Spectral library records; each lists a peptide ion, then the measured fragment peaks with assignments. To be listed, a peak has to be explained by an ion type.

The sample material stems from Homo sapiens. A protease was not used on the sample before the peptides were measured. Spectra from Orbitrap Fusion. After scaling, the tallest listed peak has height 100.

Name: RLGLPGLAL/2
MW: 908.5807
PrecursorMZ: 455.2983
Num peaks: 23
86.096 40 immonium L/I
132.102 24 y1
155.081 2 internal PG
185.128 1 y2-H2O
203.139 23 y2
253.167 1 b2-NH3
268.166 2 internal GLP
310.187 2 b3-NH3
327.214 2 b3
339.203 2 internal PGLA
412.304 9 a4
423.272 3 b4-NH3
440.298 18 b4
470.297 8 y5
537.350 1 b5
566.377 11 a6
577.347 2 b6-NH3
594.373 53 b6
679.461 42 a7
707.456 100 b7
750.498 18 a8
778.493 94 b8
909.589 5 precursor
Reliability: very high